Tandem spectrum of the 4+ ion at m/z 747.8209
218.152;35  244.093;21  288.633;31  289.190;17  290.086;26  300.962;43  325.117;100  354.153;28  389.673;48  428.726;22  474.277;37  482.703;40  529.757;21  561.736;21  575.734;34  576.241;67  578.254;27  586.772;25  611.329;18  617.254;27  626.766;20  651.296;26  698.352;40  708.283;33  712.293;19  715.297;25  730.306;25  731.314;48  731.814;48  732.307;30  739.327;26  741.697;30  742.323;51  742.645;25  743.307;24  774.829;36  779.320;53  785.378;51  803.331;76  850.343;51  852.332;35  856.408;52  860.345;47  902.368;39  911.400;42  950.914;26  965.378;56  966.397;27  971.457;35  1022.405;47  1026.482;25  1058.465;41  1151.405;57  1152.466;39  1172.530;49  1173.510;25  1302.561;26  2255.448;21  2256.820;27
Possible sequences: {"QAGEAHMAADGETNGSC(+57.02)ENSDASSHANAAK": "strong"}
Modified residues: carbamidomethylation on C17; Calculated monoisotopic mass: 2987.2006 Da; Precursor error: +18.0 ppm; Matched intensity: 58%; Cleavages seen: 15 of 29; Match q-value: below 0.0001; Taxon: Homo sapiens; Neutral mass: 2987.254 Da; Order not shown by the fragments: Q1-T13, A26-N27, A29-K30
Annotated peaks:
y(2) 218.152
int(EN) 244.093
b(6)-H2O^2+ 288.633
y(3) 289.190
b(7)-H2O^2+ 354.153
b(8)-H2O^2+ 389.673
y(9)^2+ 428.726
y(5) 474.277
b(10)-H2O^2+ 482.703
y(11)^2+ 529.757
b(12)-H2O^2+ 575.734
y(12)-NH3^2+ 578.254
y(12)^2+ 586.772
y(6) 611.329
y(13)^2+ 651.296
y(7) 698.352
b(7)-NH3 708.283
b(15)-NH3^2+ 712.293
y(14)^2+ 731.314
y(14)^2+ 13C 731.814
p-H2O^4+ 743.307
y(15)^2+ 774.829
b(8)-NH3 779.320
y(8) 785.378
y(16)^2+ 803.331
b(9)-NH3 850.343
y(17)^2+ 860.345
y(18)-NH3^2+ 902.368
b(10)-NH3 965.378
y(19)-H2O^2+ 966.397
y(10) 971.457
b(11)-NH3 1022.405
y(11) 1058.465
y(12) 1172.530

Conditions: The sample was obtained from Homo sapiens. Proteolytic enzyme: trypsin. Instrument: Q Exactive, HCD.